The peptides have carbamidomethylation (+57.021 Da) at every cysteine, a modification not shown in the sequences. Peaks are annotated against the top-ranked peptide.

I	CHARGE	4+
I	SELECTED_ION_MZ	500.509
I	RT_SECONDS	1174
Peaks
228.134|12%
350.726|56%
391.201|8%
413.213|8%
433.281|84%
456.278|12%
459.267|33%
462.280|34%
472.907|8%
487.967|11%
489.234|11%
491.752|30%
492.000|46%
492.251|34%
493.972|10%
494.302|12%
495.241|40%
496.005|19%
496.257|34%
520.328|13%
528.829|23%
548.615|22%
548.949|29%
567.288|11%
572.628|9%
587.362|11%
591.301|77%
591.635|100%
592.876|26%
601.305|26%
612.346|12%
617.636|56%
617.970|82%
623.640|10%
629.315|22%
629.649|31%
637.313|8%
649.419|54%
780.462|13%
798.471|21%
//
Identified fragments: 413.213 y4+ | 567.288 y6+ +PG | 601.305 y11++ | 472.907 y13+++ +QS | 548.615 y15+++ +AR | 591.301 y17+++ +GA | 629.315 y18+++ +N | 228.134 b2+ +LN | 591.635 b17+++ | 391.201 b8-NH3++ | 496.005 parent-H2O++++ | 496.257 parent-NH3++++ | 548.949 y15+++ isotope | 629.649 y18+++ isotope
Top candidate: LNGAARQSPVKYM[Oxidation]PGVSAH, moderate, 75%

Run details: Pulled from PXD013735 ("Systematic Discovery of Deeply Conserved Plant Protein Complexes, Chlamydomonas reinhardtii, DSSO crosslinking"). Organism(s): Chlamydomonas reinhardtii. Recorded for this sample: run type: fraction series; strain: UTEX 90; material: whole-cell native extract; treatment: DSSO crosslinking (0.5 mM, 1 hour); extract: size exclusion chromatography fraction of native extract; fraction: SEC fraction 19. Protein cleavage by chymotrypsin. MS2 spectra: CID, acquired on Orbitrap Fusion Lumos.